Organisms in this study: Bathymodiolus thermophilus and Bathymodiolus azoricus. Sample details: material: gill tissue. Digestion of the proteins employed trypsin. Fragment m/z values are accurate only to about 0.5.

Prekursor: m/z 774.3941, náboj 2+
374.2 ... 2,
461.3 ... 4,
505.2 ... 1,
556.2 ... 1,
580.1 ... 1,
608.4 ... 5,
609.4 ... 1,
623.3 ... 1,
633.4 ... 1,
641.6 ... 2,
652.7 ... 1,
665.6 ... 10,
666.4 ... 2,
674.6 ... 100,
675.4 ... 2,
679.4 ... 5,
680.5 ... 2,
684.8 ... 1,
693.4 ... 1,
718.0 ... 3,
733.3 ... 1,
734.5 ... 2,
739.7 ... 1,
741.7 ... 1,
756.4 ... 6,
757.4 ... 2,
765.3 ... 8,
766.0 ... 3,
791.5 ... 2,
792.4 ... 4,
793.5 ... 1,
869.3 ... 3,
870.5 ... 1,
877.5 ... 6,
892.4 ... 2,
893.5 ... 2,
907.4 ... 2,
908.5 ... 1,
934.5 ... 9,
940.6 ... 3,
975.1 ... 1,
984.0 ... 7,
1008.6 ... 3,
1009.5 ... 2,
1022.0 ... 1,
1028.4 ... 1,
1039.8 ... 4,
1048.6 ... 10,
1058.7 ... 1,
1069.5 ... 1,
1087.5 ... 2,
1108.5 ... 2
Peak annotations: y3 +AQR = 374.2 | y4 +S = 461.3 | y5 +F = 608.4 | y6 +A = 679.4 | y7 +I = 792.4 | y9 +TD = 1008.6 | y12++ +PNQ = 674.6 | y13++ +S = 718.0 | b7 = 756.4 | b9 +IA = 940.6 | y12-H2O++ = 665.6 | prec-H2O++ = 765.3 | y5 13C = 609.4 | y6 13C = 680.5 | b7 13C = 757.4 | y7 13C = 793.5 | y9 13C = 1009.5
Putative peptide: LSPNQTDIAFSAQR
Confidence: near certain, 99%
Runners-up: n/a
Modifications: none
Calculated mass: 1546.7740 Da
Error: -0.2 ppm
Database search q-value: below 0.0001
Precursor neutral mass: 1546.774 Da
Residues whose order the peaks leave open: P3-Q5, T6-D7, A12-R14